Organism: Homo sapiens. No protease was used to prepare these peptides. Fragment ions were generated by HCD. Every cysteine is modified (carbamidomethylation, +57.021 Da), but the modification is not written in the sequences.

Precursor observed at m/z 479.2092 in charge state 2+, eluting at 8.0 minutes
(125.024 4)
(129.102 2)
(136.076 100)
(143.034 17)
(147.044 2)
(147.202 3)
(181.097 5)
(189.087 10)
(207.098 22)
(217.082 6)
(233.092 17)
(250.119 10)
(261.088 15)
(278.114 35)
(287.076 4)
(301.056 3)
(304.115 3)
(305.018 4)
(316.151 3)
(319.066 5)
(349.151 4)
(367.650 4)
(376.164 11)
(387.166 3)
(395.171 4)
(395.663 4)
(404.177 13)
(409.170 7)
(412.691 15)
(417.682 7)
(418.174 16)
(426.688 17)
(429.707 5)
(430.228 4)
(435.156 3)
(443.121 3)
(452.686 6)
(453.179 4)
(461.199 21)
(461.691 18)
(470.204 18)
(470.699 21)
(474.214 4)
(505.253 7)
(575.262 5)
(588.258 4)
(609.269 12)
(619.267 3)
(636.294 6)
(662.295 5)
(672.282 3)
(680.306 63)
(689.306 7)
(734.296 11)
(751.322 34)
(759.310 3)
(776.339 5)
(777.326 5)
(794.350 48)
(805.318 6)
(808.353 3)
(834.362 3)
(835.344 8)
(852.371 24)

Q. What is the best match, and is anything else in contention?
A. YNARMDTS
Chance of being right: 99%

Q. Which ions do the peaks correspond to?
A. {"136.076": "immonium Y", "189.087": "y2-H2O", "207.098": "y2", "217.082": "internal-DT", "250.119": "a2", "261.088": "b2-NH3", "278.114": "b2", "304.115": "y3-H2O", "349.151": "b3", "367.650": "b6-NH3++", "376.164": "b6++", "417.682": "b7-H2O++", "418.174": "b7-NH3++", "426.688": "b7++", "435.156": "y4-H2O", "470.204": "prec-H2O++", "470.699": "prec-NH3++", "474.214": "internal-ARMD", "505.253": "b4", "609.269": "y5", "619.267": "b5-NH3", "636.294": "b5", "662.295": "y6-H2O", "680.306": "y6", "734.296": "b6-NH3", "751.322": "b6", "776.339": "y7-H2O", "777.326": "y7-NH3", "794.350": "y7", "834.362": "b7-H2O", "835.344": "b7-NH3", "852.371": "b7"}

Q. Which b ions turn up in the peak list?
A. b2, b3, b4, b5, b6 and b7.